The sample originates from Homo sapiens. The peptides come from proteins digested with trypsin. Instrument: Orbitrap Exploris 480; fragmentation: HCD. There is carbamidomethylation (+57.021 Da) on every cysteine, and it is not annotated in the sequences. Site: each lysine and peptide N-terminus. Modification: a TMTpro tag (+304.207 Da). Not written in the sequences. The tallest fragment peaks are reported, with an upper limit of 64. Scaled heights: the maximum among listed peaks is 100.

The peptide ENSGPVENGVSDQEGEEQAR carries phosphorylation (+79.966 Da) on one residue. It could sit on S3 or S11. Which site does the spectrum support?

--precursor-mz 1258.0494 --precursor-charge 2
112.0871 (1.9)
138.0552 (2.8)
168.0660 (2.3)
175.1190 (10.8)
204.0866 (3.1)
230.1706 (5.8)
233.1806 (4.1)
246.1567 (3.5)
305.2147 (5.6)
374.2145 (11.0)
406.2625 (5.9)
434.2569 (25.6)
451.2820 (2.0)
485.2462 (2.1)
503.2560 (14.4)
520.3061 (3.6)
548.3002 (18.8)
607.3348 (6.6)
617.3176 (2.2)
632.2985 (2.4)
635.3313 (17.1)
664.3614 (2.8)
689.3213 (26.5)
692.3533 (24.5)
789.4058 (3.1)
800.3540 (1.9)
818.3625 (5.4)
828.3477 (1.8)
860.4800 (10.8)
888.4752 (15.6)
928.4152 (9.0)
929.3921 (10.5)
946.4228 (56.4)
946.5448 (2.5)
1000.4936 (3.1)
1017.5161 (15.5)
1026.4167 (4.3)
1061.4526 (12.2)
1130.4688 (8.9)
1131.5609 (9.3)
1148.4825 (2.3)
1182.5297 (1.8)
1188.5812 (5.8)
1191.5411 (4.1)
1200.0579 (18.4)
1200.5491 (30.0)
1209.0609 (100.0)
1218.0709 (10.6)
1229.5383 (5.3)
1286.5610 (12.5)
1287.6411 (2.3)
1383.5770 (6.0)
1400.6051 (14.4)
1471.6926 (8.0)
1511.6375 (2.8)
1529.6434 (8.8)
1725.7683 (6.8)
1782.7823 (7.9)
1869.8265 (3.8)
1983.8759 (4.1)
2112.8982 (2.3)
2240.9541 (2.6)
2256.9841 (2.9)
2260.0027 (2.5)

Site assignment: S11 (ENSGPVENGVS[Phospho]DQEGEEQAR). Localization to S11 is in line with b3 at 635.3313, b4 at 692.3533 and b6 at 888.4752; localization to S3 is not.

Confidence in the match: near certain, 99%
Fragment ions: imm(R-NH3) 112.0871 | y1 175.1190 | y2 246.1567 | tag ion 305.2147 | y3 374.2145 | a1 406.2625 | b1 434.2569 | y4-H2O 485.2462 | y4 503.2560 | a2 520.3061 | b2 548.3002 | a3 607.3348 | b3-H2O 617.3176 | y5 632.2985 | b3 635.3313 | a4 664.3614 | y6 689.3213 | b4 692.3533 | b5 789.4058 | y7-H2O 800.3540 | y7 818.3625 | a6 860.4800 | b6 888.4752 | y8-H2O 928.4152 | y8-NH3 929.3921 | y8 946.4228 | b7-NH3 1000.4936 | b7 1017.5161 | y9 1061.4526 | y10-H3PO4 1130.4688 | b8 1131.5609 | b9 1188.5812 | precursor-H3PO4++ 1209.0609 | y11-H3PO4 1229.5383 | y12-H3PO4 1286.5610 | b10 1287.6411 | y13-H3PO4 1400.6051 | b12-H3PO4 1471.6926 | y14-H3PO4 1529.6434 | y16-H3PO4 1725.7683 | y17-H3PO4 1782.7823 | y18-H3PO4 1869.8265 | y19-H3PO4 1983.8759